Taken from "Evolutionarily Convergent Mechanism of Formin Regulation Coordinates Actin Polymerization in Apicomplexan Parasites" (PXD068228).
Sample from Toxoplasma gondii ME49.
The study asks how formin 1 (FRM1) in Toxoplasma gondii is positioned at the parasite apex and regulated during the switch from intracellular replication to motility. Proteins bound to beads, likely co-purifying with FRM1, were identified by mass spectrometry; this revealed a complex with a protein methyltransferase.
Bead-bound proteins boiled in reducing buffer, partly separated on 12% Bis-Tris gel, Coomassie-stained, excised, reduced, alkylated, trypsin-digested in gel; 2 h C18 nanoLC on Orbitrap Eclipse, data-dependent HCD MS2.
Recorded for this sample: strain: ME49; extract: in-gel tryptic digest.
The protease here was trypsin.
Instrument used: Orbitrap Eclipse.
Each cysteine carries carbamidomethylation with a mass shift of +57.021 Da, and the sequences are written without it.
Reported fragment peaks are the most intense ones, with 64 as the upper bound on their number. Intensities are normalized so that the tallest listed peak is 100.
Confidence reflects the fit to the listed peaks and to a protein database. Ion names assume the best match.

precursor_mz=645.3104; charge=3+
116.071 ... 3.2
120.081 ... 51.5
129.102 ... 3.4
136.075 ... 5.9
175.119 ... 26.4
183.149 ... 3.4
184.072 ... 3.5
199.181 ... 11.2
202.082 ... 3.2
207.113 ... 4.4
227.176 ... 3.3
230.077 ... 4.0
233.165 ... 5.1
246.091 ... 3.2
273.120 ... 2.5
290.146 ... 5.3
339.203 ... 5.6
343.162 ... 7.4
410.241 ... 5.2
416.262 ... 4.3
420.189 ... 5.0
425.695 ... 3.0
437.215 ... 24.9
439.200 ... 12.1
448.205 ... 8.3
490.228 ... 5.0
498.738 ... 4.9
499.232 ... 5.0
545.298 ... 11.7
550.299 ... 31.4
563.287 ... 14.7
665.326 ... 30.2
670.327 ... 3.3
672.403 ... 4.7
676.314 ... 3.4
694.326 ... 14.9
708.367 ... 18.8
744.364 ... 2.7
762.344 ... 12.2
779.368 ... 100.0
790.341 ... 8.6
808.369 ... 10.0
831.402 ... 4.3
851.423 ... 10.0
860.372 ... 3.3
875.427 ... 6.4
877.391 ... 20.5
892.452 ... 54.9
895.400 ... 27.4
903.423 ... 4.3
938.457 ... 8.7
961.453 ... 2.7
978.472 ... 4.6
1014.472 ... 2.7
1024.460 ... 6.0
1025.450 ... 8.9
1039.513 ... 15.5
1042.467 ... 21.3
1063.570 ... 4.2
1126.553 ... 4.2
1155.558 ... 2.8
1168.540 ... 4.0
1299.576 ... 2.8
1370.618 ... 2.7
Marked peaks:
| m/z | ion |
|---|---|
| 175.119 | y1 +R |
| 290.146 | y2 +D |
| 437.215 | y3 +F |
| 550.299 | y4 +I |
| 665.326 | y5 +D |
| 779.368 | y6 +N |
| 892.452 | y7 +I |
| 1039.513 | y8 +F |
| 1126.553 | y9 +S |
| 563.287 | b5 |
| 694.326 | b6 +M |
| 808.369 | b7 +N |
| 895.400 | b8 +S |
| 448.205 | b8²⁺ |
| 1042.467 | b9 +F |
| 1155.558 | b10 +I |
| 273.120 | y2-NH3 |
| 420.189 | y3-NH3 |
| 762.344 | y6-NH3 |
| 875.427 | y7-NH3 |
| 676.314 | b6-H2O |
| 831.402 | b8-CH4SO |
| 877.391 | b8-H2O |
| 439.200 | b8-H2O²⁺ |
| 978.472 | b9-CH4SO |
| 1024.460 | b9-H2O |
| 1025.450 | b9-NH3 |
| 1014.472 | a9 |
| 184.072 | int(NS-H2O) |
| 202.082 | int(NS) |
| 230.077 | int(ND) |
| 246.091 | int(MN) |
| 343.162 | int(IND) |
| 490.228 | int(FIND) |
| 120.081 | immonium F |
Top candidate: KSM(ox)SIMNSFINDIFDR, high
Monoisotopic mass: 1932.9074 Da
Precursor mass error: +1.0 ppm
Intensity explained: 78%
Precursor neutral mass: 1932.909 Da